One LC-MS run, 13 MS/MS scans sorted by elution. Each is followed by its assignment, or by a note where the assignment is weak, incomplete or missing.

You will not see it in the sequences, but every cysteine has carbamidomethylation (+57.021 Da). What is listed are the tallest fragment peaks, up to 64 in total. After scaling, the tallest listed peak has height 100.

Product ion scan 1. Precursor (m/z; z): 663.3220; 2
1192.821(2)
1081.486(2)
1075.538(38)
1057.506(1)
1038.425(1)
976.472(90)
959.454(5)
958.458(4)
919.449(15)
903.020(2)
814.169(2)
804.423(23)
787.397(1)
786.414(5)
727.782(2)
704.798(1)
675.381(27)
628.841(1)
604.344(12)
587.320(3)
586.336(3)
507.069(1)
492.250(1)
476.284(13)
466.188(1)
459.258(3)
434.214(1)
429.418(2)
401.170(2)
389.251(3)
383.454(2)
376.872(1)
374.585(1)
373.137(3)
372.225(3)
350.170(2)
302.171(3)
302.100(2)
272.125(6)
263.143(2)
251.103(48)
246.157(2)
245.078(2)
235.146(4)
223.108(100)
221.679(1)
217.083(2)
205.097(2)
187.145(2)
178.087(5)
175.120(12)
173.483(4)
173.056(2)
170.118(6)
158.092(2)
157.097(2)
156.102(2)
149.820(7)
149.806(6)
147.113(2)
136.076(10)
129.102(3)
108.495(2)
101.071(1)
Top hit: SYVGDEAQSK(+86.04)R - 0.90
Matched intensity: 86%; Measured neutral mass: 1324.629 Da; Cleavage: one end was not made by the enzyme
Peaks accounted for: imm. Q 101.071 | int VG-CO 129.102 | imm. Y 136.076 | int VG 157.097 | y1-NH3 158.092 | int GD 173.056 | y1 175.120 | int DE-CO 217.083 | a2 223.108 | int DE 245.078 | b2 251.103 | int VGD 272.125 | int GDE 302.100 | int SK(+86.04) 302.171 | b3 350.170 | y2-NH3 372.225 | int GDEA 373.137 | y2 389.251 | int VGDE 401.170 | y3-NH3 459.258 | y3 476.284 | y4-H2O 586.336 | y4-NH3 587.320 | y4 604.344 | y5 675.381 | y6-H2O 786.414 | y6-NH3 787.397 | y6 804.423 | y7 919.449 | y8-H2O 958.458 | y8-NH3 959.454 | y8 976.472 | y9 1075.538

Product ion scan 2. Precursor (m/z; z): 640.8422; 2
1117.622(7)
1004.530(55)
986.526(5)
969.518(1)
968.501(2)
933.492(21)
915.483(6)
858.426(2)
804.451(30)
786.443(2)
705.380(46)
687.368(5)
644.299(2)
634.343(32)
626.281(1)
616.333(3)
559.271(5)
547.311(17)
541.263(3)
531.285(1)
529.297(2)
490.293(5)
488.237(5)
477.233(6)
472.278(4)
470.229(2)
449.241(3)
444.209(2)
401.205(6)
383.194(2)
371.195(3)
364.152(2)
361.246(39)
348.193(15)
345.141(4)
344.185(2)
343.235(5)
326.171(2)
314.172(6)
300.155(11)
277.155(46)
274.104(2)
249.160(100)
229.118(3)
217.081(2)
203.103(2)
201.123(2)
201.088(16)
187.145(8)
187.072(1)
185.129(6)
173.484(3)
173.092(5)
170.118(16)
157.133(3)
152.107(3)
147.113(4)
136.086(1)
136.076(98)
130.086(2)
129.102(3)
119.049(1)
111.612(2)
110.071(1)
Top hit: YLAEVASGEK(+86.04)K - 0.90
Matched intensity: 91%; Measured neutral mass: 1279.670 Da
Peaks accounted for: y1-H2O 129.102 | y1-NH3 130.086 | imm. Y 136.076 | y1 147.113 | int LA-CO 157.133 | int AE-CO 173.092 | int LA 185.129 | int GE 187.072 | int AE 201.088 | int EV-CO 201.123 | int EV 229.118 | a2 249.160 | int SGE 274.104 | b2 277.155 | int AEV 300.155 | int LAE 314.172 | y2-H2O 343.235 | y6-H2O++ 344.185 | int ASGE 345.141 | b3 348.193 | y2 361.246 | int AEVA 371.195 | int GEK(+86.04)-H2O 383.194 | int GEK(+86.04) 401.205 | a4 449.241 | y3-H2O 472.278 | b4 477.233 | int SGEK(+86.04) 488.237 | y3 490.293 | y4-H2O 529.297 | y4 547.311 | b10-NH3++ 559.271 | y5-H2O 616.333 | y5 634.343 | y6-H2O 687.368 | y6 705.380 | y7-H2O 786.443 | y7 804.451 | y8-H2O 915.483 | y8 933.492 | y9-H2O 986.526 | y9 1004.530 | y10 1117.622

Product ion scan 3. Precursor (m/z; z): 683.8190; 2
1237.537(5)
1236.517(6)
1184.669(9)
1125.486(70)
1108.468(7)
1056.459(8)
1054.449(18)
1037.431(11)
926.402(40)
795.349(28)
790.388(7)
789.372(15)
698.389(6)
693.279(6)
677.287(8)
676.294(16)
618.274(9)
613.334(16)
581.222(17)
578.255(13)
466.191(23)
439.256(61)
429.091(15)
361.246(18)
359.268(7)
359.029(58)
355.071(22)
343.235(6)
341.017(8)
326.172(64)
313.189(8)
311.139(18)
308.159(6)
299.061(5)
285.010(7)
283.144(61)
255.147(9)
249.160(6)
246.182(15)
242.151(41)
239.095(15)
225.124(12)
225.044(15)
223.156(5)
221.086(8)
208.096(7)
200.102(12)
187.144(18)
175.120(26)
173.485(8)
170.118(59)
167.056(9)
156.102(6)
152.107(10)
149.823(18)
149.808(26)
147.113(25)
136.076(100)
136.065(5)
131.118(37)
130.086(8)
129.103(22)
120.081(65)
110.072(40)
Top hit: LQAQMK(+86.04)DCMR - 0.90
Matched intensity: 24%; Measured neutral mass: 1365.623 Da
Peaks accounted for: y1 175.120 | b2-NH3 225.124 | b2 242.151 | b3 313.189 | y3 466.191 | y4 581.222 | y9-H2O++ 618.274 | y5 795.349 | y6 926.402 | y7-NH3 1037.431 | y7 1054.449 | y8-NH3 1108.468 | y8 1125.486 | y9-NH3 1236.517

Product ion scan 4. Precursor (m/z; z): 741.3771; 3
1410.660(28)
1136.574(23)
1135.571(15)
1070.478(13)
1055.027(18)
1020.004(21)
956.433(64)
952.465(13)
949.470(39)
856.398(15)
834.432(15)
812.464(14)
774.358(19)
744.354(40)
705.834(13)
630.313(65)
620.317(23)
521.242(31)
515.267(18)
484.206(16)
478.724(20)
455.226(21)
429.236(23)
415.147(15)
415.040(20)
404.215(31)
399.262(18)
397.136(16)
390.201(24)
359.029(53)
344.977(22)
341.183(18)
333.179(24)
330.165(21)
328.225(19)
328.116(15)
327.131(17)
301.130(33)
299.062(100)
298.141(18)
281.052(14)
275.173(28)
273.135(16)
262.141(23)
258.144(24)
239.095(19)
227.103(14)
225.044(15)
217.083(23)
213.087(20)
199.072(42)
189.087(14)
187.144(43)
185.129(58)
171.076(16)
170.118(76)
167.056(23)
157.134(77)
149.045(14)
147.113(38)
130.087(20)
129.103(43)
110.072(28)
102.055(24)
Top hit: LALK(+86.04)YHPDKNPDNPEAADK - 0.80
Measured neutral mass: 2221.109 Da
Peaks accounted for: imm. E 102.055 | imm. H 110.072 | y1-H2O 129.103 | y1-NH3 130.087 | y1 147.113 | a2 157.134 | b2 185.129 | y2 262.141 | int PEA 298.141 | int NPD 327.131 | y3 333.179 | int PDK 341.183 | int ALK(+86.04) 399.262 | y4 404.215 | int PDKN 455.226 | y9++ 478.724 | int PEAAD 484.206 | int K(+86.04)YH 515.267 | y6 630.313 | y13++ 705.834 | y7 744.354 | y14++ 774.358 | b6 812.464 | y9 956.433 | y18++ 1055.027 | y10 1070.478 | y13 1410.660

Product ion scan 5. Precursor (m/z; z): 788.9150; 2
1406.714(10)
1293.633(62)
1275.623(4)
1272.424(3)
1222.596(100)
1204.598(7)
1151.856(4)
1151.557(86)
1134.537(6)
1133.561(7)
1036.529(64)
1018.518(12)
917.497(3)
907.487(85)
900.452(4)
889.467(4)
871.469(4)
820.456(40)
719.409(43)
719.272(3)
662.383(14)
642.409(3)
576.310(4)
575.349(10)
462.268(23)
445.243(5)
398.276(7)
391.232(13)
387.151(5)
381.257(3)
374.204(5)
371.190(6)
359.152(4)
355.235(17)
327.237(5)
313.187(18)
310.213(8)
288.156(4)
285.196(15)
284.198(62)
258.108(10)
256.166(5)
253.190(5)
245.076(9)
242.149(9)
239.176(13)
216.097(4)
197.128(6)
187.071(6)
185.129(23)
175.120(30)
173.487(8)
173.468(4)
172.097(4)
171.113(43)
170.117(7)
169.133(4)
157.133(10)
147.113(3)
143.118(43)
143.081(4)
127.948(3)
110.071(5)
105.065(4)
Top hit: GILAADESVGSMAK(+72.02)R - 0.40
Measured neutral mass: 1575.815 Da
Peaks accounted for: a2 143.118 | b2 171.113 | y1 175.120 | int LA 185.129 | b3 284.198 | b4 355.235 | y8-H2O++ 445.243 | y7 820.456 | y8-H2O 889.467 | y8 907.487 | y9-H2O 1018.518 | y9 1036.529 | y10-H2O 1133.561 | y10-NH3 1134.537 | y10 1151.557 | y11-H2O 1204.598 | y11 1222.596 | y12-H2O 1275.623 | y12 1293.633 | y13 1406.714

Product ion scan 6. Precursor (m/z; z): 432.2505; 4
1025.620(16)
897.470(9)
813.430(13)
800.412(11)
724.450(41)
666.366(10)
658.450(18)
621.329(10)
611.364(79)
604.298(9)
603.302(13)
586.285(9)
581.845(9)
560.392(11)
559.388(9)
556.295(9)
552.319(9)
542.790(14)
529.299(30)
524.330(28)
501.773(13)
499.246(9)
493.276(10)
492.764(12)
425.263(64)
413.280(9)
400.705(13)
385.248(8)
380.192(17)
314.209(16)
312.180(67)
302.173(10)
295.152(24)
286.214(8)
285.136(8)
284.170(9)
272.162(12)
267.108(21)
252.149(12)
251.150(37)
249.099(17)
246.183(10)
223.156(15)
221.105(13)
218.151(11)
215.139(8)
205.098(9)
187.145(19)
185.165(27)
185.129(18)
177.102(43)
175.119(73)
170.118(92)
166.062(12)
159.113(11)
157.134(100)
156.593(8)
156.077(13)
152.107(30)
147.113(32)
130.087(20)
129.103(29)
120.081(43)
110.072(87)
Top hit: ALEHLHSK(+86.04)LSVIHR - 0.85
Matched intensity: 53%; Measured neutral mass: 1724.973 Da
Peaks accounted for: imm. H 110.072 | y2++ 156.593 | a2 157.134 | y1 175.119 | b2 185.129 | int HL-CO 223.156 | int EH-H2O 249.099 | int HL 251.150 | int EH 267.108 | y2-NH3 295.152 | int SK(+86.04) 302.173 | y2 312.180 | int LEH 380.192 | int LSVI 413.280 | y3 425.263 | b8-H2O++ 492.764 | int LEHL 493.276 | b8++ 501.773 | y4 524.330 | y13+++ 552.319 | y9++ 581.845 | y5 611.364 | y6 724.450 | y8 1025.620

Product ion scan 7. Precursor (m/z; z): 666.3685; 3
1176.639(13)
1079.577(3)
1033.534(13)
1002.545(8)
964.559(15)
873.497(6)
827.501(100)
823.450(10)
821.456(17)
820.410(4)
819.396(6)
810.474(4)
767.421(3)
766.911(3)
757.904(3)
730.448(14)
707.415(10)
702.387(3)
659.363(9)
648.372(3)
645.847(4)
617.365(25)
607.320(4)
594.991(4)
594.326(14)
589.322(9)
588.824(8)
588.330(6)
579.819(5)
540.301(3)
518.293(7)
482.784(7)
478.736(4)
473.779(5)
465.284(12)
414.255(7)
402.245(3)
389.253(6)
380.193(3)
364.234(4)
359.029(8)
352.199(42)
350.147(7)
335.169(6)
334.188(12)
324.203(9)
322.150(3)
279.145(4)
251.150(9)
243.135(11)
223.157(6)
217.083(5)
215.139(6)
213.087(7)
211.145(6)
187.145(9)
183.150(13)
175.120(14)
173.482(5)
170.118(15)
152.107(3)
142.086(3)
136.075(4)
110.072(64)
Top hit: K(+86.04)HLEINPDHPIVETLR - 0.90
Matched intensity: 83%; Measured neutral mass: 1996.084 Da
Peaks accounted for: imm. H 110.072 | y1 175.120 | int PI-CO 183.150 | a1 187.145 | int PI 211.145 | int PD 213.087 | int TL 215.139 | int HL-CO 223.157 | int LE 243.135 | int HL 251.150 | a2 324.203 | b2-H2O 334.188 | b2-NH3 335.169 | int PDH 350.147 | b2 352.199 | int HLE 380.193 | y3 389.253 | y7++ 414.255 | b3 465.284 | y8-H2O++ 473.779 | y8++ 482.784 | y4 518.293 | y9++ 540.301 | y10-H2O++ 579.819 | y10++ 588.824 | y10++ isotope 589.322 | b4 594.326 | y15+++ 594.991 | y5 617.365 | y11++ 645.847 | y12++ 702.387 | b5 707.415 | y6 730.448 | y13-H2O++ 757.904 | y13++ 766.911 | y7-NH3 810.474 | b6 821.456 | y14++ 823.450 | y7 827.501 | y8 964.559 | b8 1033.534 | y10 1176.639

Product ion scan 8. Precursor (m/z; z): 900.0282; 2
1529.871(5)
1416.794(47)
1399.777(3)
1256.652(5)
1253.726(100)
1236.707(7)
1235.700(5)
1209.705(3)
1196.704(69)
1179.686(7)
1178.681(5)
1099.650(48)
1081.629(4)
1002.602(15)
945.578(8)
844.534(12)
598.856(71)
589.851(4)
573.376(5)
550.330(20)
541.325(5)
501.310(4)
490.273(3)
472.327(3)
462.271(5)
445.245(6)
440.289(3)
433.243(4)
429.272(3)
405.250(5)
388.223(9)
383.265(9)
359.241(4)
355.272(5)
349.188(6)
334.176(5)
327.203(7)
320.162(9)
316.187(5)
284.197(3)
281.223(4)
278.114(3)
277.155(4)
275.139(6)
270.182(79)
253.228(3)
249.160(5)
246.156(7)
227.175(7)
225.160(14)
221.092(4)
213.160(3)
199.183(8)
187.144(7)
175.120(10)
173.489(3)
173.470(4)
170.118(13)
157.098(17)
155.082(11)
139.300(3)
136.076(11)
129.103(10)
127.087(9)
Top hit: GVLLYGPPGTGK(+86.04)TLLAR - 0.90
Matched intensity: 83%; Measured neutral mass: 1798.042 Da
Peaks accounted for: int GP-CO 127.087 | a2 129.103 | imm. Y 136.076 | int GP 155.082 | b2 157.098 | y1 175.120 | int LL-CO 199.183 | int VL 213.160 | int YG 221.092 | int LL 227.175 | y2 246.156 | int LY-CO 249.160 | b3 270.182 | int LY 277.155 | int K(+86.04)T 316.187 | int LYG 334.176 | a4 355.272 | y3 359.241 | b4 383.265 | int K(+86.04)TL 429.272 | y4 472.327 | y10-H2O++ 541.325 | y10++ 550.330 | y5 573.376 | y11-H2O++ 589.851 | y11++ 598.856 | y7 844.534 | y8 945.578 | y9 1002.602 | y10-H2O 1081.629 | y10 1099.650 | y11-H2O 1178.681 | y11-NH3 1179.686 | y11 1196.704 | y12-NH3 1236.707 | y12 1253.726 | y13-NH3 1399.777 | y13 1416.794 | y14 1529.871

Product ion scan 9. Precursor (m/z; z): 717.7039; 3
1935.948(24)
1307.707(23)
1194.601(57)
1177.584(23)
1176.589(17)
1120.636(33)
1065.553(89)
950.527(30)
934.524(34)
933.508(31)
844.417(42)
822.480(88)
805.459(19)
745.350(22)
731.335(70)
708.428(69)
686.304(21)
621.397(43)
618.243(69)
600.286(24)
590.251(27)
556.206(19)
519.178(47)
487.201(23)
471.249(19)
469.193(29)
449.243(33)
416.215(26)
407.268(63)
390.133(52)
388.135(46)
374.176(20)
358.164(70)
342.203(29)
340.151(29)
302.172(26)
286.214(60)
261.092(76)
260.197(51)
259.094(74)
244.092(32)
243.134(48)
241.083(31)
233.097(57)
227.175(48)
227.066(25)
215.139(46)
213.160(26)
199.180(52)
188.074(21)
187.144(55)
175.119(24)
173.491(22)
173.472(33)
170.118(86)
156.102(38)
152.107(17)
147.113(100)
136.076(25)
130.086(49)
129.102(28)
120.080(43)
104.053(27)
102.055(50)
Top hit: MEEEVLLLEDQNSK(+86.04)FIK - 0.90
Matched intensity: 76%; Measured neutral mass: 2150.090 Da
Peaks accounted for: imm. E 102.055 | imm. M 104.053 | imm. F 120.080 | y1-H2O 129.102 | y1-NH3 130.086 | y1 147.113 | int LL-CO 199.180 | int VL 213.160 | int LE-CO 215.139 | int LL 227.175 | a2 233.097 | int EE-H2O 241.083 | int LE 243.134 | int DQ 244.092 | int EE 259.094 | y2 260.197 | b2 261.092 | int SK(+86.04) 302.172 | int EEV-H2O 340.151 | int EVL 342.203 | int EEV 358.164 | int EEE 388.135 | b3 390.133 | y3 407.268 | int NSK(+86.04) 416.215 | int SK(+86.04)F 449.243 | int EEVL 471.249 | int EEEV 487.201 | b4 519.178 | a5 590.251 | b5 618.243 | y4 621.397 | y5 708.428 | b6 731.335 | y6-NH3 805.459 | y6 822.480 | b7 844.417 | y7-NH3 933.508 | y7 950.527 | y8 1065.553 | y9-H2O 1176.589 | y9-NH3 1177.584 | y9 1194.601 | y10 1307.707

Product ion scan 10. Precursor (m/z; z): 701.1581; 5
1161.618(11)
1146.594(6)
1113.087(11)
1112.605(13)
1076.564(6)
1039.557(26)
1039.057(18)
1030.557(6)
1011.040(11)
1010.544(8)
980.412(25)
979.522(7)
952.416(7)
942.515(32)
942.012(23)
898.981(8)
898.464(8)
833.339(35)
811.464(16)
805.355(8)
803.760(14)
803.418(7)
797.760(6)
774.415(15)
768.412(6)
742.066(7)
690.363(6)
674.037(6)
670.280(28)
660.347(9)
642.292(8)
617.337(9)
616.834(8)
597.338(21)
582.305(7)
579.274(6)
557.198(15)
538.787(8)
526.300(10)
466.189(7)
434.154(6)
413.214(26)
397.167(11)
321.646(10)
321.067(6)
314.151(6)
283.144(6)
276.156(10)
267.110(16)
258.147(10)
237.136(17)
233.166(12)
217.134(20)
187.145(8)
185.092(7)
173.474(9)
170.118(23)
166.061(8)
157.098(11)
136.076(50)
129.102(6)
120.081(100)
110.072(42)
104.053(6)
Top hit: VHCCLYFISPFGHGLRPVDVGFMK(+86.04)ALHEK picked at isotope +1 - 0.90
Matched intensity: 74%; Measured neutral mass: 3500.754 Da (M+1 peak)
Peaks accounted for: imm. M 104.053 | imm. H 110.072 | imm. F 120.081 | y1-H2O 129.102 | imm. Y 136.076 | int VG 157.098 | int SP 185.092 | b2 237.136 | y2-H2O 258.147 | int HE 267.110 | y2 276.156 | int CC 321.067 | b3 397.167 | y3 413.214 | int CCL 434.154 | y4 526.300 | b4 557.198 | y5 597.338 | a5 642.292 | b5 670.280 | y17+++ 674.037 | y19+++ 742.066 | y20+++ 774.415 | y21+++ 803.418 | a6 805.355 | y6 811.464 | b6 833.339 | y16++ 942.012 | y7 942.515 | a7 952.416 | b7 980.412 | y17++ 1010.544 | y17++ isotope 1011.040 | y18-NH3++ 1030.557 | y18++ 1039.057 | y18++ isotope 1039.557 | y19++ 1112.605 | y9 1146.594

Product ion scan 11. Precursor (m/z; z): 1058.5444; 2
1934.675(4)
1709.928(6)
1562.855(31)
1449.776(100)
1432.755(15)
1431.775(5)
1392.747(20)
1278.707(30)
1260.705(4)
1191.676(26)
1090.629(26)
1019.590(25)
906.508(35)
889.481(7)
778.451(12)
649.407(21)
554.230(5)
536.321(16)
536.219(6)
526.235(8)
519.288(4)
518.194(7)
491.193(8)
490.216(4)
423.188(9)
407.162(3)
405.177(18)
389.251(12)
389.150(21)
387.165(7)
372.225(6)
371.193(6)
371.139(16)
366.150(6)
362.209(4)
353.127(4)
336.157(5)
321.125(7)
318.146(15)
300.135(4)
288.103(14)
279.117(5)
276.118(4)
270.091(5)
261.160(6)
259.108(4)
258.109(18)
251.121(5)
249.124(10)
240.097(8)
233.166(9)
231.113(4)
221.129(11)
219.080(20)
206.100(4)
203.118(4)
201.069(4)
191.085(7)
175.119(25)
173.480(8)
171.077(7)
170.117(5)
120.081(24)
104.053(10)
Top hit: MSSTFIGNSTAIQELFK(+86.04)R - 0.90
Matched intensity: 83%; Measured neutral mass: 2115.074 Da
Peaks accounted for: imm. M 104.053 | imm. F 120.081 | y1 175.119 | a2 191.085 | b2-H2O 201.069 | b2 219.080 | int TF-CO 221.129 | int TF-H2O 231.113 | int FI-CO 233.166 | int QE-H2O 240.097 | int TF 249.124 | int QE 258.109 | int FI 261.160 | int SST 276.118 | b3-H2O 288.103 | int STF-H2O 318.146 | int STF 336.157 | int FK(+86.04) 362.209 | int IQE 371.193 | y2-NH3 372.225 | b4-H2O 389.150 | y2 389.251 | b4 407.162 | int SSTF 423.188 | a5 526.235 | b5-H2O 536.219 | y3 536.321 | b5 554.230 | y4 649.407 | y5 778.451 | y6-NH3 889.481 | y6 906.508 | y7 1019.590 | y8 1090.629 | y9 1191.676 | y10-H2O 1260.705 | y10 1278.707 | y11 1392.747 | y12-H2O 1431.775 | y12-NH3 1432.755 | y12 1449.776 | y13 1562.855 | y14 1709.928

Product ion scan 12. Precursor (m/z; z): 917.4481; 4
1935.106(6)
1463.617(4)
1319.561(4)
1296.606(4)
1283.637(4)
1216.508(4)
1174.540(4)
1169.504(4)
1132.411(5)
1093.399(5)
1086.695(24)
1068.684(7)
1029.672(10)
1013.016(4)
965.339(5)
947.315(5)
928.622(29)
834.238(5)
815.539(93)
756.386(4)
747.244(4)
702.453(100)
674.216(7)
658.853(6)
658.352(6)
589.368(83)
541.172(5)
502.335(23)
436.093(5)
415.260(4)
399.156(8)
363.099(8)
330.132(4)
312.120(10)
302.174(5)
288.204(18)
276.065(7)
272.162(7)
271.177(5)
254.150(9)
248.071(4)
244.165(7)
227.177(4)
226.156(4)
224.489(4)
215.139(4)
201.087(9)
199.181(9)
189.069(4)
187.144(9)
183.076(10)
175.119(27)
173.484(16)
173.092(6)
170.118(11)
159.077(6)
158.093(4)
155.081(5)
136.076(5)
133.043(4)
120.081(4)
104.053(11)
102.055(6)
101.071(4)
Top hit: EAESCDCLQGFQLTHSLGGGTGSGMGTLLISK(+86.04)IR - 0.40
Measured neutral mass: 3665.763 Da
Peaks accounted for: imm. Q 101.071 | a1 102.055 | imm. M 104.053 | imm. F 120.081 | imm. C(cam) 133.043 | y1-NH3 158.093 | int GT 159.077 | a2 173.092 | y1 175.119 | b2-H2O 183.076 | int LT-CO 187.144 | int GM 189.069 | int LL-CO 199.181 | b2 201.087 | int LT 215.139 | int LL 227.177 | int SC 248.071 | int GTL-H2O 254.150 | y2-NH3 271.177 | int GTL 272.162 | int CD 276.065 | y2 288.204 | int SK(+86.04) 302.174 | b3-H2O 312.120 | b3 330.132 | int SCD 363.099 | b4-H2O 399.156 | int ISK(+86.04) 415.260 | y3 502.335 | y4 589.368 | b6-H2O 674.216 | y5 702.453 | y6 815.539 | b7-H2O 834.238 | y7 928.622 | b8-H2O 947.315 | b8 965.339 | y8 1029.672 | y9-H2O 1068.684 | y9 1086.695 | b9 1093.399 | b10-H2O 1132.411 | b24-H2O++ 1216.508 | b26++ 1319.561

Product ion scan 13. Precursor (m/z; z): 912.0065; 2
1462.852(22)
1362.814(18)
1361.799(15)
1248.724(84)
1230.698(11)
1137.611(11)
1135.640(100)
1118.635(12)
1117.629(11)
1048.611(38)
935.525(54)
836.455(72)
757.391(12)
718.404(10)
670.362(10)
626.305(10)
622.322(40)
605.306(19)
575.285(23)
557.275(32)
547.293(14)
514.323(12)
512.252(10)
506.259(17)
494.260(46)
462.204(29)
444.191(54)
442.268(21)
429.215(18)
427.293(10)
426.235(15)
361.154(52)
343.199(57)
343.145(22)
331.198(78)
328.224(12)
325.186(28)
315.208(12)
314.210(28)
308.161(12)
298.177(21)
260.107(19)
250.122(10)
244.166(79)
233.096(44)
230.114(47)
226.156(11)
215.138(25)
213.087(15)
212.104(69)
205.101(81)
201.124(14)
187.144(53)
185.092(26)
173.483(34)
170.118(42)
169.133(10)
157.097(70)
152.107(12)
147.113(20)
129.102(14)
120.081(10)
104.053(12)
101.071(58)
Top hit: TMQTLLSLVK(+86.04)QYSPK - 0.90
Matched intensity: 85%; Measured neutral mass: 1821.998 Da
Peaks accounted for: imm. Q 101.071 | imm. M 104.053 | y1-H2O 129.102 | y1 147.113 | int SP-CO 157.097 | int SP 185.092 | int TL-CO 187.144 | int LS 201.124 | a2 205.101 | int QT-H2O 212.104 | int TL 215.138 | y2-H2O 226.156 | int QT 230.114 | b2 233.096 | y2 244.166 | int MQ 260.107 | int VK(+86.04) 314.210 | int TLL 328.224 | y3 331.198 | b3-H2O 343.145 | int K(+86.04)Q 343.199 | b3 361.154 | int LVK(+86.04) 427.293 | int VK(+86.04)Q 442.268 | b4-H2O 444.191 | b4 462.204 | y4 494.260 | int K(+86.04)QY 506.259 | int SLVK(+86.04) 514.323 | a5 547.293 | b5-H2O 557.275 | b5 575.285 | y5 622.322 | b6-H2O 670.362 | b7-H2O 757.391 | y6 836.455 | y7 935.525 | y8 1048.611 | y9-H2O 1117.629 | y9-H2O isotope 1118.635 | y9 1135.640 | y10-H2O 1230.698 | y10 1248.724 | y11 1361.799 | y11 isotope 1362.814 | y12 1462.852

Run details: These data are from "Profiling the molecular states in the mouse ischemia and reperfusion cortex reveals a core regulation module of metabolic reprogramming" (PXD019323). organism=Mus musculus. Brain tissue lysed in 8 M urea, reduced, alkylated, trypsin digested; lactylpeptides enriched with pan anti-lactyllysine antibody beads; nanoLC (EASY-nLC 1000, 15 cm C18) on Q Exactive Plus, DDA top 12. Proteins were cut into peptides with trypsin. Fragmentation by HCD; spectra measured on Q Exactive Plus.